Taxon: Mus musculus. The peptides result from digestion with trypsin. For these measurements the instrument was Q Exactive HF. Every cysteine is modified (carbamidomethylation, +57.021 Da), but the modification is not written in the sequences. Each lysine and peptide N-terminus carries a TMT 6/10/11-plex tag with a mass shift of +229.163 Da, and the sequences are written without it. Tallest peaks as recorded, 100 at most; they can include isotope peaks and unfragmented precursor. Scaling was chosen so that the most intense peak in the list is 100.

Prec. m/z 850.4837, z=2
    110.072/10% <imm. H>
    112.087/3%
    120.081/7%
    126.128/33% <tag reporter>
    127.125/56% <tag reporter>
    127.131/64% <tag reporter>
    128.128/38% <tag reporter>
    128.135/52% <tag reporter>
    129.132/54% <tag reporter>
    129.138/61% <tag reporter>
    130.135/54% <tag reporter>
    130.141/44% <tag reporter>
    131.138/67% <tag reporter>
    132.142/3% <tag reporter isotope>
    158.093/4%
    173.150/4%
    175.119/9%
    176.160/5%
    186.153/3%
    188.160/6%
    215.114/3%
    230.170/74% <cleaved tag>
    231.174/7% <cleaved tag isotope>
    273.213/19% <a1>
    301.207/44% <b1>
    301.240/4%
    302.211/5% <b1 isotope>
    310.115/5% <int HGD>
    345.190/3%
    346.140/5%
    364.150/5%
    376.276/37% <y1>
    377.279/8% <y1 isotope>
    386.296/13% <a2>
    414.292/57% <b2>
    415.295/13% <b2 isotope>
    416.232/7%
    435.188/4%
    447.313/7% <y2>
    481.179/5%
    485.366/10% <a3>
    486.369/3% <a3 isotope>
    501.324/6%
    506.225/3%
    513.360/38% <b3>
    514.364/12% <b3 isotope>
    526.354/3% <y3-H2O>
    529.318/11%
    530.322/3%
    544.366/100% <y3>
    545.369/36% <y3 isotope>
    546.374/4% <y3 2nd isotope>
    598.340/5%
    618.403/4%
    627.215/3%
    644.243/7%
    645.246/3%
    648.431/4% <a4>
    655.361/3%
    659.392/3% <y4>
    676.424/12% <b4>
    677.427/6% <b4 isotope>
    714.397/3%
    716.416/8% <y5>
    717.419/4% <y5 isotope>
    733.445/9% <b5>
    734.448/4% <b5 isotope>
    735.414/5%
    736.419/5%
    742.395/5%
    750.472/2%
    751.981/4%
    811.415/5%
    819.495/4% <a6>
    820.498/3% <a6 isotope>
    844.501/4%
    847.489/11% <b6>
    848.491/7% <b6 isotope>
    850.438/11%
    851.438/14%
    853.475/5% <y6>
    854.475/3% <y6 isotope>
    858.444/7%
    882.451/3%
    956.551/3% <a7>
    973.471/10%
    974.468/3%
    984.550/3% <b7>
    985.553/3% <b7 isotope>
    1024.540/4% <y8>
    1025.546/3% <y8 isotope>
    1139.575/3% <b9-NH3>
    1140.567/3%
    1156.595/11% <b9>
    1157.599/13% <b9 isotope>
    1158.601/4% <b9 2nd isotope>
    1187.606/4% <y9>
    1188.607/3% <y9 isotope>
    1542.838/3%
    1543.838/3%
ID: ALVYGNHGDPAK, 99%
Mods: only the fixed ones | Precursor mass error: +4.1 ppm | Matched intensity: 84% | Neutral mass: 1698.953 Da